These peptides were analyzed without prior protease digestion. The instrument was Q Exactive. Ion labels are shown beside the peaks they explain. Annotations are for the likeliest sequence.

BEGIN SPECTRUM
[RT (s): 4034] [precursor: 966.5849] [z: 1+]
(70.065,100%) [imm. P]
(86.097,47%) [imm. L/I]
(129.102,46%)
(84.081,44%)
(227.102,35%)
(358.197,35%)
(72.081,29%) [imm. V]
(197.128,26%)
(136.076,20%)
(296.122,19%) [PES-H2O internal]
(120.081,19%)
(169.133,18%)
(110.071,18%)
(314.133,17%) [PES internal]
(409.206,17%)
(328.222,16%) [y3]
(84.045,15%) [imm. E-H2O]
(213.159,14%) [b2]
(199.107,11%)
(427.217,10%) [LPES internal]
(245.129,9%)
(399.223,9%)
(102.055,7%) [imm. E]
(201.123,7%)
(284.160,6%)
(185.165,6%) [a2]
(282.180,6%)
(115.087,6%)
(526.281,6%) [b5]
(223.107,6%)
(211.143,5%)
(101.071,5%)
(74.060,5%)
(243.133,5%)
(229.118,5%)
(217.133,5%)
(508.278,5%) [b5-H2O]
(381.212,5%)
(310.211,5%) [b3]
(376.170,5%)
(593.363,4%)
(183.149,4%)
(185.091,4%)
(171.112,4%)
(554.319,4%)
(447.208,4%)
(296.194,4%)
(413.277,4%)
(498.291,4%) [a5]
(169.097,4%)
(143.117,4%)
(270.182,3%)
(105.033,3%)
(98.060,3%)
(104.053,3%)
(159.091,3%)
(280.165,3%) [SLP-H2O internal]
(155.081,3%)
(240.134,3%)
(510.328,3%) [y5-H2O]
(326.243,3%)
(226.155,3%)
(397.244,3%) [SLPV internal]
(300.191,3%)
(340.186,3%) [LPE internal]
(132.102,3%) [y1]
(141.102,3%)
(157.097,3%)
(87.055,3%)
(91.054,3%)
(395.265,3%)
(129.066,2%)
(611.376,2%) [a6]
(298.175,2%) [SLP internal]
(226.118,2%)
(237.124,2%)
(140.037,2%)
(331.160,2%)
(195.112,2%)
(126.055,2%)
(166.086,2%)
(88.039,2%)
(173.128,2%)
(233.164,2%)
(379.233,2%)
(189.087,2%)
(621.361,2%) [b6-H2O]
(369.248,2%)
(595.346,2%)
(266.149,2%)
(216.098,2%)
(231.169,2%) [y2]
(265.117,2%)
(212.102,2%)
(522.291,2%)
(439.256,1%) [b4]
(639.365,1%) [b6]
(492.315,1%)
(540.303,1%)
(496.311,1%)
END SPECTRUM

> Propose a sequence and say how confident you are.
VLPESLPVL - 0.95
Probably co-isolated: VLLSPVPEL, charge 1, m/z 966.59; its peaks: b3 at 326.243, y3 at 358.197, b4 at 413.277, y5 at 554.319